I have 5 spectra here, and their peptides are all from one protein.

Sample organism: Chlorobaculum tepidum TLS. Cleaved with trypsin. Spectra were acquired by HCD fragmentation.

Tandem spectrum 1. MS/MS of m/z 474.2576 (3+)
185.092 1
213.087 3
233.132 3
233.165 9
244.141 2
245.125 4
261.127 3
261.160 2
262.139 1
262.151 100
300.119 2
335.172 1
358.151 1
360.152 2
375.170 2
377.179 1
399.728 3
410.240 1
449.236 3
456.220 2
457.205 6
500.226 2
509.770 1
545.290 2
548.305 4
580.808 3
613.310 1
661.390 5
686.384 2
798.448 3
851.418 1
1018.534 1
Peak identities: a2 at 233.165, b2 at 261.160, y8^2+ at 399.728, y5 at 449.236, y10^2+ at 509.770, y11^2+ at 545.290, y6 at 548.305, y12^2+ at 580.808, y7 at 661.390, y8 at 798.448, y10 at 1018.534
Top hit: FLAAGYHIVSGGTK, probability 0.99

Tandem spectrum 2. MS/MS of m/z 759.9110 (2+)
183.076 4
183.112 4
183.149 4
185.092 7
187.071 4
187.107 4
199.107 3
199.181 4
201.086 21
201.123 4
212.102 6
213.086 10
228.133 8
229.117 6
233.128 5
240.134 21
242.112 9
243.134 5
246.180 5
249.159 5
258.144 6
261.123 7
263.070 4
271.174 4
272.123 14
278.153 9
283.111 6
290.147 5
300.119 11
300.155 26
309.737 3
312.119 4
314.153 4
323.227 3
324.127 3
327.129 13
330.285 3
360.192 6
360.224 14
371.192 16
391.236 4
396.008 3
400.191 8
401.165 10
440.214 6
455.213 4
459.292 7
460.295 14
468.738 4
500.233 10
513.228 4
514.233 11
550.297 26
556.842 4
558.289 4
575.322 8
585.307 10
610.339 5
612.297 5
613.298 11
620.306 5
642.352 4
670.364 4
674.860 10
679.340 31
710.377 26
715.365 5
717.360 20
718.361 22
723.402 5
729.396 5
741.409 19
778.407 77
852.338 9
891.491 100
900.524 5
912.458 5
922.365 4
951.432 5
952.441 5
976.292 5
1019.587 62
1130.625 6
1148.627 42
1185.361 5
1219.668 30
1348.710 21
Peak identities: int(AE-18) at 183.076, int(AE) at 201.086, int(VE-28) at 201.123, int(VE) at 229.117, int(EK-18) at 240.134, int(EK) at 258.144, int(AEA) at 272.123, y2 at 290.147, b3 at 300.155, b4 at 371.192, int(AEAE) at 401.165, b5 at 500.233, y4 at 550.297, y10^2+ at 610.339, y11^2+ at 674.860, y5 at 679.340, y12^2+ at 710.377, b7-18 at 723.402, b7 at 741.409, y6 at 778.407, y7 at 891.491, y8 at 1019.587, y9-18 at 1130.625, y9 at 1148.627, y10 at 1219.668, y11 at 1348.710
Top hit: VAEAEKIVEFIDR, probability 0.99

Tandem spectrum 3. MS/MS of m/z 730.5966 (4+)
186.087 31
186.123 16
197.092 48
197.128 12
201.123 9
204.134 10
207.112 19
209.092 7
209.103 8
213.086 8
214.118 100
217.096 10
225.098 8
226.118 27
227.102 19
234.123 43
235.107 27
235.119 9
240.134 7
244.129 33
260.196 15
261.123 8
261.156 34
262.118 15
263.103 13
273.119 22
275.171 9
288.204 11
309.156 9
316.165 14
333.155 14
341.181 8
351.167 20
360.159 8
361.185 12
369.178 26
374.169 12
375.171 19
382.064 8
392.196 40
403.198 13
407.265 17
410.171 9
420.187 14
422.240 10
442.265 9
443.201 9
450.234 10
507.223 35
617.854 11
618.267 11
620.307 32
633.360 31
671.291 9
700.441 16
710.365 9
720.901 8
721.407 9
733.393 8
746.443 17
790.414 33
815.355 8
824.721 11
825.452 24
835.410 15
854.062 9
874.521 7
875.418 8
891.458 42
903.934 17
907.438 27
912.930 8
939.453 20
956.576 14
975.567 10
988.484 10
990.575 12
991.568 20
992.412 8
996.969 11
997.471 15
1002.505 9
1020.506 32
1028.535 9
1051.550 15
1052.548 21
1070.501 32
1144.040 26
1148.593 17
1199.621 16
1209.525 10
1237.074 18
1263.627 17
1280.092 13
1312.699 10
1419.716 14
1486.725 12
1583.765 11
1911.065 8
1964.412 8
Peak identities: int(GQ) at 186.087, a2 at 186.123, b2-17 at 197.092, int(FS-28) at 207.112, int(AH) at 209.103, b2 at 214.118, int(FS-18) at 217.096, int(HS) at 225.098, int(NF-28) at 234.123, int(FS) at 235.107, y2-17 at 244.129, y2 at 261.156, int(NF) at 262.118, int(FD) at 263.103, int(SGQ) at 273.119, int(GQF) at 333.155, int(IDM) at 360.159, b3 at 361.185, y3-17 at 375.171, y3 at 392.196, int(FFD) at 410.171, int(FSGQ) at 420.187, y4 at 507.223, y5 at 620.307, y13^2+ at 710.365, y6 at 733.393, y7 at 790.414, y22^3+ at 824.721, y15^2+ at 835.410, y8 at 891.458, y16^2+ at 903.934, y17^2+ at 939.453, y18^2+ at 996.969, y18^2+ isotope at 997.471, y9-18 at 1002.505, y9 at 1020.506, y19^2+ at 1070.501, y20^2+ at 1144.040, y10 at 1148.593, y11 at 1263.627, y23^2+ at 1280.092, y13 at 1419.716
Top hit: VNFSGQFFDAHSYGVDKETGIIDMNK, probability 0.99

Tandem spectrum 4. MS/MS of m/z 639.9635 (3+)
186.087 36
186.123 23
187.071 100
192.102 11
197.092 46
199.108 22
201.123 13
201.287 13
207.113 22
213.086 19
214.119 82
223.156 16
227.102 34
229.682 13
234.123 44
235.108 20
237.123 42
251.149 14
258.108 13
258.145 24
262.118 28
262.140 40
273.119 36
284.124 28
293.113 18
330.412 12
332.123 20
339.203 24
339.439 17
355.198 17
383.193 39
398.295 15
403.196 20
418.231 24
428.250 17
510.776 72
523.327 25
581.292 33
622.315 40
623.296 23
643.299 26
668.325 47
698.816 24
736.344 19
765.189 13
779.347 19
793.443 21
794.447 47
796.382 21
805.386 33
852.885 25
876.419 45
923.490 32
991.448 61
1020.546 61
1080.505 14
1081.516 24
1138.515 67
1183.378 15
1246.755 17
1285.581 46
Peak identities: a2 at 186.123, b2-17 at 197.092, b2 at 214.119, y2 at 262.140, int(SGQ) at 273.119, y7^2+ at 403.196, y4 at 418.231, y5 at 581.292, y11^2+ at 643.299, y6 at 668.325, y12-17^2+ at 698.816, b14^2+ at 779.347, y7 at 805.386, y15^2+ at 852.885, y8 at 876.419, y9 at 991.448, y10 at 1138.515, y11 at 1285.581
Top hit: VNFSGQFFDAHSYGVDK, probability 0.99

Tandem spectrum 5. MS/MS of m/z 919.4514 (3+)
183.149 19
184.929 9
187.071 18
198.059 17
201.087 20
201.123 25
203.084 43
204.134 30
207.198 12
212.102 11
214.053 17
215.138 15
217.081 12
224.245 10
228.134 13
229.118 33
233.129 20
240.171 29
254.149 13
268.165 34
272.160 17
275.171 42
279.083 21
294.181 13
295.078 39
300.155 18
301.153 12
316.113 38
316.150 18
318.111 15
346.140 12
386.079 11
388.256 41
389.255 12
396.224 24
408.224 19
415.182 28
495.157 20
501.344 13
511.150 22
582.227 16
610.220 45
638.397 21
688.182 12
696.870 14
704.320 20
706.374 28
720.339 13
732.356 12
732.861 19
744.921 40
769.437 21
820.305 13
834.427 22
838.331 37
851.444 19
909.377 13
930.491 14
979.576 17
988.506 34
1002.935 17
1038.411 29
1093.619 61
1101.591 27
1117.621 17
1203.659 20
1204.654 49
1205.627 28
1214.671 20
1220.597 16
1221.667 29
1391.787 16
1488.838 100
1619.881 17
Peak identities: y2 at 204.134, int(GGP) at 212.102, int(PGI) at 268.165, y3 at 275.171, b2 at 295.078, int(IDA) at 300.155, int(DAE) at 316.113, int(SEV) at 316.150, b3-64 at 318.111, y4 at 388.256, int(PGIQ) at 396.224, int(DAEV) at 415.182, y5 at 501.344, b4 at 511.150, a5 at 582.227, b5 at 610.220, y6 at 638.397, y15^2+ at 744.921, y7 at 769.437, b7 at 838.331, b8 at 909.377, y9 at 979.576, b9 at 1038.411, y11 at 1093.619, y12-17 at 1204.654, y12 at 1221.667, y14 at 1391.787, y15 at 1488.838, y16 at 1619.881
Top hit: M[+15.9949]M[+15.9949]SEVIDAEVMPGIQGGPLMHIIAGK, probability 0.99

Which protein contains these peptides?
Serine hydroxymethyltransferase (glyA, Q8KC36).

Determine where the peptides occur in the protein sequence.
VNFSGQFFDAHSYGVDK (131-147), VNFSGQFFDAHSYGVDKETGIIDMNK (131-156), MMSEVIDAEVMPGIQGGPLMHIIAGK (262-287), FLAAGYHIVSGGTK (317-330), VAEAEKIVEFIDR (391-403).

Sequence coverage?
Coverage: 79 of 440 residues, 18%.